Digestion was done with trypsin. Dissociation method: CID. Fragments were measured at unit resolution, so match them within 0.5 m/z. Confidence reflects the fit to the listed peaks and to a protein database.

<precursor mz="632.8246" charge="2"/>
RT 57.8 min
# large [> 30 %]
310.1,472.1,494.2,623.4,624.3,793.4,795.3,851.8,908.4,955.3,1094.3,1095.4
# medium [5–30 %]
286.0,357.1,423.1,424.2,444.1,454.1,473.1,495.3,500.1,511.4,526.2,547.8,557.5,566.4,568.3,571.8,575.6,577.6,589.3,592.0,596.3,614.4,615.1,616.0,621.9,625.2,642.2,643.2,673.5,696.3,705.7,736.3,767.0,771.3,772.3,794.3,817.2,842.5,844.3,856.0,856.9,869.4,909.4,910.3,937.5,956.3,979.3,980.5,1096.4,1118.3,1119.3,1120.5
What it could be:
  GIDADGLEALYK: 0.99
Modifications: none | Precursor error: -0.0 ppm | Intensity explained: 58% | Backbone bonds with an ion: 10 of 11 | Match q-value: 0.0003 | Precursor neutral mass: 1263.635 Da | Residues whose order the peaks leave open: G1-I2
Annotated peaks: {"b3": 286.0, "y2": 310.1, "b4": 357.1, "y3": 423.1, "y3 M+1": 424.2, "a5": 444.1, "b5-18": 454.1, "b5": 472.1, "y4": 494.2, "y4 M+1": 495.3, "y10^2": 547.8, "y5": 623.4, "b7": 642.2, "y6": 736.3, "b8": 771.3, "b8 M+1": 772.3, "y7": 793.4, "y7 M+1": 794.3, "y8": 908.4, "y8 M+1": 909.4, "b10-18": 937.5, "b10": 955.3, "b10 M+1": 956.3, "y9": 979.3, "y10": 1094.3, "y10 M+1": 1095.4, "b11": 1118.3, "b11 M+1": 1119.3}